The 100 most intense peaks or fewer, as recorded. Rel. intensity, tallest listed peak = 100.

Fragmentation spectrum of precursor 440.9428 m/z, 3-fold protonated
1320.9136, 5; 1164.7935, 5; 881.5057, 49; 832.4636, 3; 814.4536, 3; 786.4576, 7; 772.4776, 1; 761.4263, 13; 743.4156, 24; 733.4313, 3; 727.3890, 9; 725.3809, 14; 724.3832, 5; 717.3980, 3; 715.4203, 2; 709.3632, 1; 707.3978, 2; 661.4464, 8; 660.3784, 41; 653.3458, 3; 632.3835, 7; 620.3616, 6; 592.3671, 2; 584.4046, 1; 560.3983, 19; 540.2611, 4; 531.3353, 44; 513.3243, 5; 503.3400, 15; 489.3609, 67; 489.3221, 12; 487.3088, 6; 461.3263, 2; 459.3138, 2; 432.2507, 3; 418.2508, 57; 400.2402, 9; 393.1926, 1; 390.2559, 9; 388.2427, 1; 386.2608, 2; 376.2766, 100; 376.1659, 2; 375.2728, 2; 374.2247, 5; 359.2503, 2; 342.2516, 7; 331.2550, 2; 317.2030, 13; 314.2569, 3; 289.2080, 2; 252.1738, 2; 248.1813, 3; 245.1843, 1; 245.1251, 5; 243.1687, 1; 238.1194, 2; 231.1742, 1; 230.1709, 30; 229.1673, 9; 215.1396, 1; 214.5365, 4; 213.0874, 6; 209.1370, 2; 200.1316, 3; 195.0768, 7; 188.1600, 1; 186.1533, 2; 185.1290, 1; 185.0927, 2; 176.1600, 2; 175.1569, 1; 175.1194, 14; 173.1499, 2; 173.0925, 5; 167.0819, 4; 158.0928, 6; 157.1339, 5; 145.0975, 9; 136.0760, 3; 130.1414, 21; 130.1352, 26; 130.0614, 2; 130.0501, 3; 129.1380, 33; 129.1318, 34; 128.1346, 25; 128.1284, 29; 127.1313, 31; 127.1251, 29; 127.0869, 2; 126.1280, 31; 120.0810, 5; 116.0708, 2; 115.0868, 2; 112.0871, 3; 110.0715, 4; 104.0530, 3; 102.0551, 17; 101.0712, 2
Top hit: [TMT6plex]-STIETALK[TMT6plex]
Est. probability: 0.99
Modifications: a TMT 6/10/11-plex tag on the N-terminus and a TMT 6/10/11-plex tag on K8
Elemental formula: C53[13C]8H107N11[15N]2O18
Precursor mass error: -0.0 ppm
Matched intensity: 74%
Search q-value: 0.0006
Organism: Homo sapiens
Precursor neutral mass: 1319.807 Da
Interpreted peaks:
ion	m/z
y_1	376.28
y_2	489.36
y_2^2	245.18
y_3	560.40
y_4	661.45
b_1	317.20
b_2	418.25
b_3	531.34
b_4	660.38
b_5	761.43
b_6	832.46
y_1-17	359.25
y_5-18	772.48
b_2-18	400.24
b_3-18	513.32
b_5-18	743.42
b_6-18	814.45
a_1	289.21
a_2	390.26
a_3	503.34
a_4	632.38
a_5	733.43
internal TA-28	145.10
internal AL-28	157.13
internal TA	173.09
internal AL	185.13
internal TI	215.14
immonium E	102.06
intact tag	230.17
reporter ion	126.13
reporter ion	127.13
reporter ion	127.13
reporter ion	128.13
reporter ion	128.13
reporter ion	129.13
reporter ion	129.14
reporter ion	130.14
reporter ion	130.14
intact tag M+1	231.17

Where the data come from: The sample comes from Homo sapiens. Sample details: strain: iPSC line with NKX2-1 GFP and SFTPC tdTomato reporters; material: iPSC-derived alveolar epithelial type 2 cells; genotype: doxycycline-inducible KRAS G12D in AAVS1; extract: whole proteome; tmt mix: doxycycline vs vehicle. Digested with trypsin. Instrument of acquisition: Q Exactive HF-X. Charge deconvolution was applied to those fragments whose charge was readable.